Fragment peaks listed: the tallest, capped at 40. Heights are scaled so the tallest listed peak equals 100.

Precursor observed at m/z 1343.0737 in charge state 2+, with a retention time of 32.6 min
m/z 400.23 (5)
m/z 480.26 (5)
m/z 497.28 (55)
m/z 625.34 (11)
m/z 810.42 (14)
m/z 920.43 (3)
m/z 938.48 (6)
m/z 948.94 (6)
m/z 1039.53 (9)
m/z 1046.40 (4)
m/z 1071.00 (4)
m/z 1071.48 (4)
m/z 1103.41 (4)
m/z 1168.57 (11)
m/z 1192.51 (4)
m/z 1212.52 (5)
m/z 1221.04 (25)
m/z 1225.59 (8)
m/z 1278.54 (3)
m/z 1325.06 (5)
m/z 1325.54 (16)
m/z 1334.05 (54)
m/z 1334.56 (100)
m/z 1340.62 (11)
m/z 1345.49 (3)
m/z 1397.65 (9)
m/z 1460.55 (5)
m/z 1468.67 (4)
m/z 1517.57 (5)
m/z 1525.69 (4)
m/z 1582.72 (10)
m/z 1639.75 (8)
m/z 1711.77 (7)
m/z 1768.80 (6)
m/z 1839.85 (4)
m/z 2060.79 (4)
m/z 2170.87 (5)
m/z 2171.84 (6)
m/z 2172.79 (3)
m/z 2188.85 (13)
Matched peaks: 400.23 [y3] | 497.28 [y4] | 625.34 [y5] | 810.42 [y7] | 938.48 [y8] | 1039.53 [y9] | 1168.57 [y10] | 1340.62 [y12] | 1468.67 [y13] | 1582.72 [y14] | 1711.77 [y15] | 1839.85 [y16] | 920.43 [y16 2+] | 1071.00 [y18 2+] | 1192.51 [y20 2+] | 1221.04 [y21 2+] | 1278.54 [y22 2+] | 1103.41 [b9] | 1345.49 [b11] | 1517.57 [b13] | 2060.79 [b18] | 2188.85 [b19] | 480.26 [y4-NH3] | 1212.52 [y21-NH3 2+] | 2170.87 [b19-H2O] | 2171.84 [b19-NH3] | 1334.05 [precursor-H2O 2+] | 1334.56 [precursor-NH3 2+]
Candidate: EDGNEE[Carbamidomethyl]DKENQGDETQGQQPPQR - 25%; alternatively EDGNEEDKENQGDE[Carbamidomethyl]TQGQQPPQR - 15%; alternatively EDGNEED[Carbamidomethyl]KENQGDETQGQQPPQR - 10%; alternatively EDGNE[Carbamidomethyl]EDKENQGDETQGQQPPQR - 10%
Localization is not certain.
Neutral mass: 2684.133 Da

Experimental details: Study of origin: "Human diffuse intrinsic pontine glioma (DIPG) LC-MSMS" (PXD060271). Species of origin: Homo sapiens. Digestion was done with trypsin. Mass spectrometer Q Exactive HF, fragmentation HCD.